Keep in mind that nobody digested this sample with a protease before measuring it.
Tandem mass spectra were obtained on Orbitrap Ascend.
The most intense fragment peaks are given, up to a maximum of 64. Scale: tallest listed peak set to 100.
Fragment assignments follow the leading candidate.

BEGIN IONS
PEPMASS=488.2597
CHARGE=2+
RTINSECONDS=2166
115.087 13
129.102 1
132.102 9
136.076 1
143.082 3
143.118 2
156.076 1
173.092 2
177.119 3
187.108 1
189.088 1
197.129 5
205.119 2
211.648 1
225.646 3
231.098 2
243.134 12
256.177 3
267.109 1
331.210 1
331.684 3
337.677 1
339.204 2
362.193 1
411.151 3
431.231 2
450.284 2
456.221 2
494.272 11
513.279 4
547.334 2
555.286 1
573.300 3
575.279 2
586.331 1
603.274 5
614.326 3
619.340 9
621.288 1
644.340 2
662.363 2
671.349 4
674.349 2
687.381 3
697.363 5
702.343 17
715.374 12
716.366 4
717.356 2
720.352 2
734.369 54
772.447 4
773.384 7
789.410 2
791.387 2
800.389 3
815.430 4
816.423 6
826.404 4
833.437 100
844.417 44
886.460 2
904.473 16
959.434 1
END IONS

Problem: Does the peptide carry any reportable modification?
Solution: No, nothing to report.

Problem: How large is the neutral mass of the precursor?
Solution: 974.505 Da, which is the difference m/z − 1.00728 multiplied by 2.

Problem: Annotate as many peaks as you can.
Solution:
ion	m/z
y1	132.10
y3	362.19
y5	619.34
y6	734.37
y7	833.44
y8	904.47
b2	143.08
b5	513.28
b6	614.33
b7	715.37
b8	844.42
y2-H2O	243.13
y7-H2O	815.43
y8-H2O	886.46
b7-H2O	697.36
b8-H2O	826.40
a2	115.09
a6	586.33
a7	687.38
a8	816.42
int. TE	231.10

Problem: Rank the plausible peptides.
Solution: AAVDRTTEL (confident)